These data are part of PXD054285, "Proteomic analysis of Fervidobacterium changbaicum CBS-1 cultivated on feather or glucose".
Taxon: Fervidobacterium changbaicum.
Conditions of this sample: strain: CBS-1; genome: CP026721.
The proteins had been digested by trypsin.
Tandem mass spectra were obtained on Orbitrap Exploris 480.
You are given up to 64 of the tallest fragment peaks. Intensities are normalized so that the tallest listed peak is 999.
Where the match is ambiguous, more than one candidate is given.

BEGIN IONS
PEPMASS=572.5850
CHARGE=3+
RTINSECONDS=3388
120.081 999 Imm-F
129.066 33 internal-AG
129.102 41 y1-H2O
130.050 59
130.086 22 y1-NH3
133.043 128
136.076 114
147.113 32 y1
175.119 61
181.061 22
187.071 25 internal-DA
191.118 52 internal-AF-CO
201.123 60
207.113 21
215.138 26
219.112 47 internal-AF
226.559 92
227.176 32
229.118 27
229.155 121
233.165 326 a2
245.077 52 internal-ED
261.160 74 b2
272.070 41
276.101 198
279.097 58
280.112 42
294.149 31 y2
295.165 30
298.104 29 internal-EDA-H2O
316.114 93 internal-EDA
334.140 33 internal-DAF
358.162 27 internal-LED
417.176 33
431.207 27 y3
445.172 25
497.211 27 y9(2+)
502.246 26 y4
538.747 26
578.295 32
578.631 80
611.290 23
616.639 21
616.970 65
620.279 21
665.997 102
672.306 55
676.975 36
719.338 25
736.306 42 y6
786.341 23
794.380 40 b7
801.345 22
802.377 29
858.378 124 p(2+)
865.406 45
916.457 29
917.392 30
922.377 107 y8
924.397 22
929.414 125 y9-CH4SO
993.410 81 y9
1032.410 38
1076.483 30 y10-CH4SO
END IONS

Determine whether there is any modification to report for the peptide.
Yes, report oxidation on M11 and oxidation on M14.

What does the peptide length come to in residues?
15 residues.

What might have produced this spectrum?
FLEDAFAGESM[+15.9949]AHM[+15.9949]K
Confidence in the match: 0.99

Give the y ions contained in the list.
y1, y2, y3, y4, y6, y8 and y9.